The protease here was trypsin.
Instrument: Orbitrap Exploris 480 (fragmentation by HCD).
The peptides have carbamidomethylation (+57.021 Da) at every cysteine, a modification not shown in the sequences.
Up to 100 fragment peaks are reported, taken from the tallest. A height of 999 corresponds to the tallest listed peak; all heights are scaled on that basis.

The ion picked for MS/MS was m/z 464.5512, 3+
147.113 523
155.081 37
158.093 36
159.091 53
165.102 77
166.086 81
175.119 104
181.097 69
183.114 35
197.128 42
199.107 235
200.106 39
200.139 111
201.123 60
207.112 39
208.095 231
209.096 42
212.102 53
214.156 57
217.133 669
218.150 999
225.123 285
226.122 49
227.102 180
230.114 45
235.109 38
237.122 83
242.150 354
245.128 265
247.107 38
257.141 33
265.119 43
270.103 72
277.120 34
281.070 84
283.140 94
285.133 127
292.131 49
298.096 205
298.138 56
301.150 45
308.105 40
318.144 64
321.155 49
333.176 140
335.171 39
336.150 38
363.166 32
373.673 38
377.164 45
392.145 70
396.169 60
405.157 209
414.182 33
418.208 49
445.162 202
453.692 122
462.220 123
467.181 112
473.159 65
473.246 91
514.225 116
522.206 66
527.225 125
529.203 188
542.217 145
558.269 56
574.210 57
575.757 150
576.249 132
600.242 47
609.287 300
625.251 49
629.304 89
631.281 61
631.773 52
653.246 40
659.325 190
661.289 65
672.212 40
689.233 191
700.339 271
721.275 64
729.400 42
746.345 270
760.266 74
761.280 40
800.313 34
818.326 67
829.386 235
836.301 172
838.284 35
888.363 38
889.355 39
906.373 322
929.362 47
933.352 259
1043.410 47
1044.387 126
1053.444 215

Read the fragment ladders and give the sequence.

Precursor m/z 464.5512, charge 3+, neutral mass 1390.632 Da.

For the y series, read from the C-terminus and start from water plus a proton (19.018):
y1 147.113: +128.095 = K
y2 218.150: +71.037 = A
y3 333.176: +115.026 = D
y4 462.220: +129.044 = E
y5 609.287: +147.067 = F
y6 746.345: +137.058 = H
y7 906.373: +160.028 = C(+57.02)
y8 1053.444: +147.071 = F
Remainder from the last y ion to MH+: 338.20 = a gap of unknown composition

That gives (338.20 Da)FCHFEDAK; these steps do not settle the rest.

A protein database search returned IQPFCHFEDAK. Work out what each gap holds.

The gap of 338.20 is IQP, calculated 338.195.
The peptide's calculated mass is 1390.634 Da.

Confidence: 99%
Interpreted peaks:
* 147.113 = y1
* 200.139 = y2-18
* 201.123 = y2-17
* 214.156 = a2
* 218.150 = y2
* 225.123 = b2-17
* 242.150 = b2
* 333.176 = y3
* 373.673 = y6^2
* 392.145 = int(FED)
* 405.157 = int(PFC)
* 445.162 = int(FCH)
* 453.692 = y7^2
* 462.220 = y4
* 527.225 = y8^2
* 529.203 = int(HFED)
* 542.217 = int(PFCH)
* 574.210 = int(CHFE)
* 575.757 = y9^2
* 609.287 = y5
* 746.345 = y6
* 818.326 = int(PFCHFE)
* 888.363 = y7-18
* 889.355 = y7-17
* 906.373 = y7
* 1053.444 = y8